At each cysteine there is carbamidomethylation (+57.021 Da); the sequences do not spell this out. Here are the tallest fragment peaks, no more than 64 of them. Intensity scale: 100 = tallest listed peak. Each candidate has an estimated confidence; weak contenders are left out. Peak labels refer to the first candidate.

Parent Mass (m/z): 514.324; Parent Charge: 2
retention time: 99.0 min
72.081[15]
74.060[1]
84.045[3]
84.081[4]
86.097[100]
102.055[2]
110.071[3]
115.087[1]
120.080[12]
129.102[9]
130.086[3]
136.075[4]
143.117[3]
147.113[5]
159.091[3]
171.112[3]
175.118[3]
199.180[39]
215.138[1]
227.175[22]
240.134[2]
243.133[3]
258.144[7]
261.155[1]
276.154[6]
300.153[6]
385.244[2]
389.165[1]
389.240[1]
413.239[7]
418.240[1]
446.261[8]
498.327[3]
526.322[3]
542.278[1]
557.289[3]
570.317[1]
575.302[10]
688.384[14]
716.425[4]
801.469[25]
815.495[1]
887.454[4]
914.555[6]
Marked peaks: {"y1 +K": 147.11, "y2 +E": 276.15, "y3 +I": 389.24, "y4 +G": 446.26, "y5 +E": 575.30, "y6 +L": 688.38, "y7 +L": 801.47, "y8 +L": 914.56, "b2 +IL": 227.18, "y1-H2O": 129.10, "y1-NH3": 130.09, "y2-H2O": 258.14, "y5-H2O": 557.29, "a2": 199.18, "internal GI-CO": 143.12, "internal GI": 171.11, "internal LE-CO": 215.14, "internal LE": 243.13, "internal LEG": 300.15, "internal LLEG": 413.24, "immonium E-H2O": 84.05, "immonium K-NH3": 84.08, "immonium L/I": 86.10, "immonium E": 102.06}
Top hit: ILLLEGIEK (99%)
Monoisotopic mass: 1026.6325 Da; Matched intensity: 82%; Protein: von Willebrand factor A domain-containing protein 8 (MEDL_28533, A0A8S3S2G1); Location: 157-165; Protein's organism: Mytilus edulis; Observed mass: 1026.633 Da

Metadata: Taxonomy: Mytilus edulis. The sample: material: digestive gland mitochondria; extract: phosphoprotein enrichment; treatment: normoxic control. Cleaved with trypsin. Source instrument: Q Exactive.